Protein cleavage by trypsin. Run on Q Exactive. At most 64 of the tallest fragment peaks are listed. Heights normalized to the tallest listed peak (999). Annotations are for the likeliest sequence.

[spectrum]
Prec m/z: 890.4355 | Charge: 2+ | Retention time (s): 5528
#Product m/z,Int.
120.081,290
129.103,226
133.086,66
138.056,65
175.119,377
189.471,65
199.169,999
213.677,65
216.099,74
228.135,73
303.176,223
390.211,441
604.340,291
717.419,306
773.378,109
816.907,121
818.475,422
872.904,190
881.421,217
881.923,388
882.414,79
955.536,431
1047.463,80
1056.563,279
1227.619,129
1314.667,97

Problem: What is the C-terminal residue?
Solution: Arginine, symbol R.

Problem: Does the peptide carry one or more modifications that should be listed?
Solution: The answer is no.

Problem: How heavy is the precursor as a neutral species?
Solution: The expression (m/z − 1.00728) × 2 evaluates to 1778.856 Da.

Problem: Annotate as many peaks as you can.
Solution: y4+ 390.211, y9+ 955.536, y8+ 818.475, prec-NH3++ 881.923, y1+ 175.119, y7+ 717.419, y6+ 604.340, Imm-F 120.081, y10+ 1056.563, y3+ 303.176, prec-H2O++ 881.421, y17++ 816.907, y16++ 773.378, y13+ 1314.667, int(NT) 216.099

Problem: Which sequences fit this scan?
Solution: FSGSSSGNTHTLTISGAR
Assignment confidence: 0.99
Runners-up: n/a

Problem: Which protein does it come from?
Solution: Ig-like domain-containing protein (A0A8P0TMN6), residues 126 to 143; number of other genes with the same peptide: 8.

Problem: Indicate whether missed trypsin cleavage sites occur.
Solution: Missed sites: 0.

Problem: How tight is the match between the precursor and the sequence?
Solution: The theoretical value, m/z 890.4346, yields a relative error of +1.0 ppm.

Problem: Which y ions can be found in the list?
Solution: y1, y3, y4, y6, y7, y8, y9, y10, y13, y16 and y17.